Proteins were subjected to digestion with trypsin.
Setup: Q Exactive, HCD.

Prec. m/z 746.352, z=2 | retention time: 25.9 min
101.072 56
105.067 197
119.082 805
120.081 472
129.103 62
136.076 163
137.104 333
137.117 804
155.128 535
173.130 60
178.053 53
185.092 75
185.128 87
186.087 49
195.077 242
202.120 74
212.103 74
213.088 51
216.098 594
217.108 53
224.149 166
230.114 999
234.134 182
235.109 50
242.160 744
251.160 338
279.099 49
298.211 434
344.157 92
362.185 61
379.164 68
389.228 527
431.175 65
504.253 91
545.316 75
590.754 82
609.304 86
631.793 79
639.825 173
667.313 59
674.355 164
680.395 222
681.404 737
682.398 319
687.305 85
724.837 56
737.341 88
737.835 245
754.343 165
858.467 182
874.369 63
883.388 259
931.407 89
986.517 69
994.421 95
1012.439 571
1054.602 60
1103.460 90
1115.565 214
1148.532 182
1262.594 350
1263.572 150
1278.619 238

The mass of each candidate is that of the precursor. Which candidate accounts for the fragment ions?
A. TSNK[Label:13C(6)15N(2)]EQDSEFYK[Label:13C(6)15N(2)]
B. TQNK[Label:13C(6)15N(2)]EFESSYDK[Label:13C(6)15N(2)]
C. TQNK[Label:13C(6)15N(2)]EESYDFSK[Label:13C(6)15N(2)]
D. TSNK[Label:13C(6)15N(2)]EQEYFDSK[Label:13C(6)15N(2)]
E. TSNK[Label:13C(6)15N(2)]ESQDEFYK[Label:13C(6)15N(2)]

C = TQNK[Label:13C(6)15N(2)]EESYDFSK[Label:13C(6)15N(2)]. The number of matched b and y ions is 1 for A, 9 for B, 15 for C, 4 for D and 1 for E.

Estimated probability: 0.99
Fragment assignments: immonium Q 101.07; immonium F 120.08; immonium Y 136.08; y1-H2O 137.12; y1 155.13; a2 202.12; b2-H2O 212.10; b2-NH3 213.09; y2-H2O 224.15; b2 230.11; FS internal 235.11; y2 242.16; NK[Label:13C(6)15N(2)] internal 251.16; YD internal 279.10; b3 344.16; y3 389.23; y4 504.25; b5 609.30; y10 2+ 631.79; y5 667.31; y11-NH3 2+ 687.31; parent-H2O 2+ 737.34; parent-NH3 2+ 737.84; y6 754.34; y7 883.39; y8-H2O 994.42; y8 1012.44; b9 1103.46; y9 1148.53; y10 1262.59